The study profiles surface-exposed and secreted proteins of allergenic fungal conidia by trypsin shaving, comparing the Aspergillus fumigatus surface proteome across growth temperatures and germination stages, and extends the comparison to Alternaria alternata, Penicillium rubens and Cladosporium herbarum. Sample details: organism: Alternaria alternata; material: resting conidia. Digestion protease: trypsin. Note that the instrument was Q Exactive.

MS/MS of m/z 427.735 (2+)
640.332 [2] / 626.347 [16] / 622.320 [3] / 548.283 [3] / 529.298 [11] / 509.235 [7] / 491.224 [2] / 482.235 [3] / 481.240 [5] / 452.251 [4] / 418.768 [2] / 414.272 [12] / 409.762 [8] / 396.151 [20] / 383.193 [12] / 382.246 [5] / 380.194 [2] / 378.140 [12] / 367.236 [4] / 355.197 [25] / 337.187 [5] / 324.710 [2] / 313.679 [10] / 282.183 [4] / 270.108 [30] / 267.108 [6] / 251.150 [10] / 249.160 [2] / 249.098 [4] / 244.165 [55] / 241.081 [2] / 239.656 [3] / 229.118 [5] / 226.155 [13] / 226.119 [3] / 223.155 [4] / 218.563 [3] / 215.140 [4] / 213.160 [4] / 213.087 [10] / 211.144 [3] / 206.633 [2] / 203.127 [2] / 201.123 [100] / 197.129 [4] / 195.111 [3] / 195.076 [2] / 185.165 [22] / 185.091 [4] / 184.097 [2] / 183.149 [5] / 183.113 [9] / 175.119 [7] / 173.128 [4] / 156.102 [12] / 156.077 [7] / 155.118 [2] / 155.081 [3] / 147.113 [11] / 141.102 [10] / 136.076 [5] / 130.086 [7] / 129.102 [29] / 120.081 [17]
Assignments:
y1 +K: 147.11
y2 +P: 244.17
y4 +GL: 414.27
y5 +D: 529.30
y6 +P: 626.35
y6 2+: 313.68
b2 +DI: 229.12
y1-H2O: 129.10
y1-NH3: 130.09
y2-H2O: 226.16
a2: 201.12
internal PDG: 270.11
internal IPDG: 383.19
Interpretation: DIPDGLPK (98%)
Chemical formula: C38H63N9O13; Calculated monoisotopic mass: 853.4545 Da; Bond coverage: 5 of 7; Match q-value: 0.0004; Neutral mass: 853.455 Da; Order not shown by the fragments: D1-I2, G5-L6